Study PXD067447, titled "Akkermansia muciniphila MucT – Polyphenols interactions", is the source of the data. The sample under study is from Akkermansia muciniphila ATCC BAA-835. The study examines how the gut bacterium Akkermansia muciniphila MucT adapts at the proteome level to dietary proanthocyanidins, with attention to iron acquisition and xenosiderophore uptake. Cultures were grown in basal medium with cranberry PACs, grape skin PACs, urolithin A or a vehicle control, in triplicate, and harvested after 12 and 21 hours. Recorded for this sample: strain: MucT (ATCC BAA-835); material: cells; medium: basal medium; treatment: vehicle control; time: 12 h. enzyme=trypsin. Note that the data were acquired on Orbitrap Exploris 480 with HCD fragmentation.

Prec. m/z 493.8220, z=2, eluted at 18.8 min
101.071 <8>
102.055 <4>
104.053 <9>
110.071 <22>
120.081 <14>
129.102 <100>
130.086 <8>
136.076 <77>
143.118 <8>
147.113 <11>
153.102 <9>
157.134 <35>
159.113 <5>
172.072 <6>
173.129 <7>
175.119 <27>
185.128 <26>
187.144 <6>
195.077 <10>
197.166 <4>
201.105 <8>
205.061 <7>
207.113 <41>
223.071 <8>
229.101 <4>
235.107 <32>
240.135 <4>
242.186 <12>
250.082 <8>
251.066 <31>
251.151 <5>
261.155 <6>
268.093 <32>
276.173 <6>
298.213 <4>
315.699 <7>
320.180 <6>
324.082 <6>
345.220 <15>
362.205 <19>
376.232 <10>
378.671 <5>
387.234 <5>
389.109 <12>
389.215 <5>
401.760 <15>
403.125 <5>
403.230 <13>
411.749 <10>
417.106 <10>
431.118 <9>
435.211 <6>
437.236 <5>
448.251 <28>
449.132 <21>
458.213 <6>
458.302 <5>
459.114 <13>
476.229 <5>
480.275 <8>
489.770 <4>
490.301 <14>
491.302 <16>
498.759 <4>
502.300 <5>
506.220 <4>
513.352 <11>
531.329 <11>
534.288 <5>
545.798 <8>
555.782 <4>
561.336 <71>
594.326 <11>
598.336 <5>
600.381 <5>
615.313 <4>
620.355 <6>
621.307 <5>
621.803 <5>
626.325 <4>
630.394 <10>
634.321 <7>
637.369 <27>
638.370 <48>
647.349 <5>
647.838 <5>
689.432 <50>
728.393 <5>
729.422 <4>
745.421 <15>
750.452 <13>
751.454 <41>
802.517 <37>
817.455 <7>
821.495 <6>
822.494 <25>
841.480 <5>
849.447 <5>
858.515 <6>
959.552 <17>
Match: ALLKLTTAR (0.99)
Modified residues: none | Molecular formula: C44H83N13O12 | Mass error: +1.0 ppm | Intensity explained: 22% | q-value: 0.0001 | Neutral mass: 985.629 Da | Order taken from the database: T6-A8
Annotation: 175.119 y1, 448.251 y4, 561.336 y5, 689.432 y6, 345.220 y6++, 802.517 y7, 401.760 y7++, 458.302 y8++, 185.128 b2, 298.213 b3, 157.134 a2
Probably mixed in: KGKDGSSQPMTLDVKLDR, charge 4, m/z 494.51; its peaks: 403.230 y3, 531.329 y4, 630.394 y5, 745.421 y6, 959.552 y8